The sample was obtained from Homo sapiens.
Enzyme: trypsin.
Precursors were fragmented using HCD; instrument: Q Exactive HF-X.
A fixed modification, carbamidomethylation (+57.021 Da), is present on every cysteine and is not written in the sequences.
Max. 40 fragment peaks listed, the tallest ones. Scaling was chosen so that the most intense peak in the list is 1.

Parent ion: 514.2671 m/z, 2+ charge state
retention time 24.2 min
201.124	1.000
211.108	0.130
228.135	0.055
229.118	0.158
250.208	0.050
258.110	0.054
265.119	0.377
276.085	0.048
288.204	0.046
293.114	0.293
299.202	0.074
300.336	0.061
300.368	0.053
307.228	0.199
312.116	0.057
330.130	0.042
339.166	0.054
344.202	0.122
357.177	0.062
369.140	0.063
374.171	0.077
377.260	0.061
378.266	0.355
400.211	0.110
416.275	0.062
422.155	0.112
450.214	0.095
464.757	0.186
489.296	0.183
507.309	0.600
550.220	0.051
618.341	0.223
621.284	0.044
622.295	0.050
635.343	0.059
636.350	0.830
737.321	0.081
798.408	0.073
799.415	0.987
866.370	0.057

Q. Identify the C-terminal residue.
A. Lysine, i.e. K.

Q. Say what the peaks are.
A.
a2	201.124
b2-H2O	211.108
AGV internal	228.135
b2	229.118
y2	250.208
EAG internal	258.110
YE-CO internal	265.119
YE internal	293.114
y3	307.228
EEA internal	330.130
EAGV internal	357.177
b3-H2O	374.171
y4	378.266
y7²⁺	400.211
YEE internal	422.155
y5-H2O	489.296
y5	507.309
y6-H2O	618.341
y6	636.350
y7	799.415

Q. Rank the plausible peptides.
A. EVYEEAGVK(+4.03) 99%

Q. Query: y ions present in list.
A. y2, y3, y4, y5, y6 and y7.

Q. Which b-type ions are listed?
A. b2.